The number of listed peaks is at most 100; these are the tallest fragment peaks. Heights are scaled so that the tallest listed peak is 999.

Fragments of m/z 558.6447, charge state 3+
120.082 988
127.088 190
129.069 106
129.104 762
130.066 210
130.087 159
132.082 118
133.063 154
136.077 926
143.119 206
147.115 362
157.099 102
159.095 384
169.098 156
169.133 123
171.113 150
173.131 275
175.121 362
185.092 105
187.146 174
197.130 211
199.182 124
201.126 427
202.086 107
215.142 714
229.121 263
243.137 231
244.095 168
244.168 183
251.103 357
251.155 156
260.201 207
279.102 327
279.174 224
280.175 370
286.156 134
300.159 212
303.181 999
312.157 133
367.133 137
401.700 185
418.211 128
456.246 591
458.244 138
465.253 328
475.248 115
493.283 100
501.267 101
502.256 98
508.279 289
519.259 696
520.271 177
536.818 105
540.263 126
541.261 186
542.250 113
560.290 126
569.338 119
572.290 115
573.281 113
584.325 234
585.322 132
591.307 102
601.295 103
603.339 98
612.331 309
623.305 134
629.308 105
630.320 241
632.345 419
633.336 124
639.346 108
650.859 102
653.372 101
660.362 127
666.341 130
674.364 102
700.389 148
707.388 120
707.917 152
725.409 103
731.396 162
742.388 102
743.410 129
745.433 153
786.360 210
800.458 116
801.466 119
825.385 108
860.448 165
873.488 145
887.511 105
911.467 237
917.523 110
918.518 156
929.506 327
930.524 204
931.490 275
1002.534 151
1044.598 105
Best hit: EIIHHLADLLTDQR [0.99]
Modified residues: none | Formula: C73H120N22O23 | Theoretical neutral mass: 1672.8897 Da | Intensity explained: 32% | Bond coverage: 11 of 13 | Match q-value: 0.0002 | Species: Homo sapiens | Precursor neutral mass: 1672.912 Da | Cleavage: one end was not made by the enzyme
Ion assignments:
y1 175.121
y2 303.181
y3 418.211
y4 519.259
y5 632.345
y6 745.433
y7 860.448
y8 931.490
y9 1044.598
b2 243.137
b4 493.283
b8 929.506
b8^2 465.253
y2-NH3 286.156
y11-H2O^2 650.859
y12-H2O^2 707.388
b5-H2O 612.331
b6-H2O 725.409
b8-H2O 911.467
b8-H2O^2 456.246
b10-H2O^2 569.338
a2 215.142
LAD internal 300.159

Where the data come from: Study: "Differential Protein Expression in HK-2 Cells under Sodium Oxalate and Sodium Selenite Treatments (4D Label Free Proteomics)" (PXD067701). Taxon: Homo sapiens. Proteolysis was carried out with trypsin. The measurements used Q Exactive as the mass spectrometer and HCD for fragmentation.